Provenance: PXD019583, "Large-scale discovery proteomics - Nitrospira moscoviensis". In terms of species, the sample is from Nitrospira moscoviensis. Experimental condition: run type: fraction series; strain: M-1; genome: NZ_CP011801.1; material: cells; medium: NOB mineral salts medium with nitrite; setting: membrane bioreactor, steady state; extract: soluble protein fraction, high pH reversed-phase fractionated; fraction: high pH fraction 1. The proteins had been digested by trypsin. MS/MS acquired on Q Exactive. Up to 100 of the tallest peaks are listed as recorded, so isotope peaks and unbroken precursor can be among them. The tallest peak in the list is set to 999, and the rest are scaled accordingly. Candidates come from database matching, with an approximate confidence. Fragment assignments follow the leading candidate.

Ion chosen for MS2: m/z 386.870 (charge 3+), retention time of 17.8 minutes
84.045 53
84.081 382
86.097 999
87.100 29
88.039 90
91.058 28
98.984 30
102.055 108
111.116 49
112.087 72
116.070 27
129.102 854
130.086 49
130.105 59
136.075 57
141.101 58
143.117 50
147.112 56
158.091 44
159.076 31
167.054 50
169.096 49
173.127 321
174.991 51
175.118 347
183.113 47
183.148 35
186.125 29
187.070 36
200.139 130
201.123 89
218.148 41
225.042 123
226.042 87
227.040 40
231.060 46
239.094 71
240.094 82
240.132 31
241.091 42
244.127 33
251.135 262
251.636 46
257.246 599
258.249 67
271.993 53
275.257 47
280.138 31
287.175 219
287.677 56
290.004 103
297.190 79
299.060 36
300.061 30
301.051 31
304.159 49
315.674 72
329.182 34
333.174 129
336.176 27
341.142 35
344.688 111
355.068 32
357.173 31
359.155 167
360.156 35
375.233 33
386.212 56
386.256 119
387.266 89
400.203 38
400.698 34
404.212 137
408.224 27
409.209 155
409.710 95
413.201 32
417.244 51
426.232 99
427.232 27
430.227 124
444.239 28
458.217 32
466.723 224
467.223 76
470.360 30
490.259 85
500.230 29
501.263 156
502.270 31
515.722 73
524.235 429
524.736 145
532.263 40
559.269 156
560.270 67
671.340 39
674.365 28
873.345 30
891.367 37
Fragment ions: 333.17 [y3], 404.21 [y4], 501.26 [y5], 251.14 [y5++], 201.12 [b2], 444.24 [b4], 559.27 [b5], 280.14 [b5++], 187.07 [y2-H2O], 183.11 [b2-H2O], 426.23 [b4-H2O], 173.13 [a2], 297.19 [int. PAK], 329.18 [int. AKE], 359.16 [int. KDD], 84.05 [immonium E-H2O], 84.08 [immonium K-NH3], 86.10 [immonium L/I], 88.04 [immonium D], 102.06 [immonium E], 87.10 [immonium L/I 13C], 251.64 [y5++ 13C], 360.16 [int. KDD 13C], 427.23 [b4-H2O 13C], 502.27 [y5 13C], 560.27 [b5 13C]
Interpretation: SIKDDVPAKEG
Certainty: 99%
Alternatives: none in contention
Modified residues: none; Formula: C49H83N13O19; Theoretical neutral mass: 1157.5928 Da; Bonds covered: 6 of 10; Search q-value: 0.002; From protein: Daunorubicin/doxorubicin resistance ATP-binding protein DrrA (drrA, A0A0K2G7I3)